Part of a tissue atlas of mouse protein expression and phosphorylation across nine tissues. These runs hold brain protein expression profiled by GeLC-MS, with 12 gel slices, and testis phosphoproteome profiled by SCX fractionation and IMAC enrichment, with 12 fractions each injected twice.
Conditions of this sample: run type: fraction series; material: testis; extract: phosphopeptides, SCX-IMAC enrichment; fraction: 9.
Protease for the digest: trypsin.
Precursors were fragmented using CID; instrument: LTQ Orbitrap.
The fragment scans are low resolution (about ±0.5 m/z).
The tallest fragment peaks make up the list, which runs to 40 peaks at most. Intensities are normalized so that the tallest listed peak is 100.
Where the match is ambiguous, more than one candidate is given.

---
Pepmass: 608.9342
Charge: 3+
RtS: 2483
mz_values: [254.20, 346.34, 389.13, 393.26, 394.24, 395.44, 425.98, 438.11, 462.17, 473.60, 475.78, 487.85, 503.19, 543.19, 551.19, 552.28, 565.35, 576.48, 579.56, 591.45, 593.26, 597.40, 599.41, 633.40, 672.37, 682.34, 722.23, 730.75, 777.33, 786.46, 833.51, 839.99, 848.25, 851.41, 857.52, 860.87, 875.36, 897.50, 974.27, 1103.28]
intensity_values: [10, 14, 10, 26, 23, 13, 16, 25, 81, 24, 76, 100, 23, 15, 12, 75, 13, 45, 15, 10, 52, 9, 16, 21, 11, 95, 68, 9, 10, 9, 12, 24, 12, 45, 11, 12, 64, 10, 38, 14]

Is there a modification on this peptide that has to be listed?
Yes, it has phosphorylation on S5.

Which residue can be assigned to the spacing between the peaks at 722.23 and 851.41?
With a residue mass of 129.04, glutamate (E) matches the gap of 129.18.

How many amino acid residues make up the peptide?
A total of 15 residues.

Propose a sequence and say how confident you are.
RPLDS(+79.97)PEVEEMPSMK, 99%

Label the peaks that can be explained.
254.20 b2 | 389.13 b7-H3PO4²⁺ | 425.98 y7²⁺ | 438.11 b7²⁺ | 462.17 y4 | 475.78 y8²⁺ | 487.85 b8²⁺ | 503.19 b9-H3PO4²⁺ | 543.19 b9-H2O²⁺ | 551.19 b5-H3PO4 | 552.28 b9²⁺ | 576.48 p-H3PO4³⁺ | 593.26 y5 | 633.40 b11-H3PO4²⁺ | 672.37 y11²⁺ | 682.34 b11²⁺ | 722.23 y6 | 730.75 b12²⁺ | 777.33 b7-H3PO4 or y13-H2O²⁺ | 786.46 y13²⁺ | 839.99 b14²⁺ | 851.41 y7 | 875.36 b7 | 974.27 b8 | 1103.28 b9

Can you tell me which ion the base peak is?
The peak at m/z 487.85 is assigned to b8²⁺, which represents the first 8 residues (RPLDSPEV), charge 2+.

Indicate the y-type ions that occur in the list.
y4, y5, y6, y7, y8, y11 and y13.

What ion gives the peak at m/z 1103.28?
mz=1103.28; ion=b9; description=the first 9 residues (RPLDSPEVE), charge 1+